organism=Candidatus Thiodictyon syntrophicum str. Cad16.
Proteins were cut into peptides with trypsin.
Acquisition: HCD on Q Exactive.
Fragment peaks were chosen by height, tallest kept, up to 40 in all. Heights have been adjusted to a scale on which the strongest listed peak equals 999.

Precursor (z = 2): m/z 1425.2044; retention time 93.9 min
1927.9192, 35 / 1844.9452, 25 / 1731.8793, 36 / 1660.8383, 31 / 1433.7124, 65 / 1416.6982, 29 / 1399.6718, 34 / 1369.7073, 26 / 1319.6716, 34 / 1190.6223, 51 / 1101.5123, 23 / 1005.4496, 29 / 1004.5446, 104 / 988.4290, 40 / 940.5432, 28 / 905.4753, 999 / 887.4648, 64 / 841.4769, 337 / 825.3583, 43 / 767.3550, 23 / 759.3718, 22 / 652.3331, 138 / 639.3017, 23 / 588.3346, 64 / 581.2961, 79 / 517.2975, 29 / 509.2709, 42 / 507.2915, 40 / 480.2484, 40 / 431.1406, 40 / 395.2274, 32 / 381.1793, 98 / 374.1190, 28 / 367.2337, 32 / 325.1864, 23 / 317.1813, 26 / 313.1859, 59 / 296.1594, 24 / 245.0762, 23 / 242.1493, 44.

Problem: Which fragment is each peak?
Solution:
b2: 242.1493
int DE: 245.0762
b3-NH3: 296.1594
b3: 313.1859
y3-CH4SO: 317.1813
int PGVA: 325.1864
int DEE: 374.1190
y3: 381.1793
b4-NH3: 395.2274
int DEEG: 431.1406
y4: 480.2484
b5-H2O: 509.2709
y5-CH4SO: 517.2975
y5: 581.2961
y6-CH4SO: 588.3346
b6-NH3: 639.3017
y6: 652.3331
b7-H2O: 767.3550
b8-NH3: 825.3583
y9-CH4SO: 841.4769
y9-H2O: 887.4648
y9: 905.4753
y10-CH4SO: 940.5432
b9-NH3: 988.4290
y10: 1004.5446
b9: 1005.4496
b10-NH3: 1101.5123
y11: 1190.6223
y12: 1319.6716
y13-CH4SO: 1369.7073
b13-NH3: 1399.6718
b13: 1416.6982
y13: 1433.7124
y15: 1660.8383
y16: 1731.8793
y17: 1844.9452
b17-NH3: 1927.9192

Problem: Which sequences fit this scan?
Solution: QLAVDEEGYLANLNEWVPGVATVM[Oxidation]SK [99%]

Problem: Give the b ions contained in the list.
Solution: b2, b3, b9 and b13.